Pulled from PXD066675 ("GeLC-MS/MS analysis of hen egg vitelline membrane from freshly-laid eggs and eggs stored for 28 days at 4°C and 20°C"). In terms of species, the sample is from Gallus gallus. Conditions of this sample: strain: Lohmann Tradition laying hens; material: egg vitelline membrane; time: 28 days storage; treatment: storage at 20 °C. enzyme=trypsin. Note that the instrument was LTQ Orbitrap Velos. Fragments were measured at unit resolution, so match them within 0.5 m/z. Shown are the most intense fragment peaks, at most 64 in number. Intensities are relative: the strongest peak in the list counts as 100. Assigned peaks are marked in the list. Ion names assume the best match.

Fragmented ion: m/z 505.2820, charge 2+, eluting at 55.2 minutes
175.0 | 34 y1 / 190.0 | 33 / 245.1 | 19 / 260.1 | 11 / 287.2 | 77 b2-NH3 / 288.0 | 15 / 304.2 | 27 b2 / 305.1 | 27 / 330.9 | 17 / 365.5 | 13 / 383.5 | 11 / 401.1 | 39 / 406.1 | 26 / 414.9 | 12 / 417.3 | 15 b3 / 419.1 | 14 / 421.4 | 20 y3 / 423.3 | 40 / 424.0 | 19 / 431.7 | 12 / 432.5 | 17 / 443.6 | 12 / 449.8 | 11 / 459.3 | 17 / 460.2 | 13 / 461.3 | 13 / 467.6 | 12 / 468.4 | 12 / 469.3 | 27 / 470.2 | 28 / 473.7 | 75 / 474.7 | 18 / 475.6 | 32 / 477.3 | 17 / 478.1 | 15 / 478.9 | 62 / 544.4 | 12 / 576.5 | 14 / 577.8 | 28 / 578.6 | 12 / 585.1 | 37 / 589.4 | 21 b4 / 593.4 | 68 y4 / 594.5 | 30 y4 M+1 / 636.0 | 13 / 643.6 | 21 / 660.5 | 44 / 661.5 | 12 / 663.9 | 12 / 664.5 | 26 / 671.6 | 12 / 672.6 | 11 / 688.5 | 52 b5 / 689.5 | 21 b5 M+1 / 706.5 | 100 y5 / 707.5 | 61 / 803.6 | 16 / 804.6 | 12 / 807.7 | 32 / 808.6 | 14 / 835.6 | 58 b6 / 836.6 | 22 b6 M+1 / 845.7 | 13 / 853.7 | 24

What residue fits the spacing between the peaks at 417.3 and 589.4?
That is a gap of 172.1, so it matches aspartate (D) with carbamidomethylation (residue mass 172.0).

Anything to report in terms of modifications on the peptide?
Yes, the peptide has carbamidomethylation on D4.

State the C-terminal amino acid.
R = arginine.

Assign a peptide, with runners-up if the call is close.
* FRID(cam)VFR (90%)

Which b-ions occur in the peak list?
b2, b3, b4, b5 and b6.

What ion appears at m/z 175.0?
What appears at m/z 175.0 is y1, namely the last residue (R), charge 1+.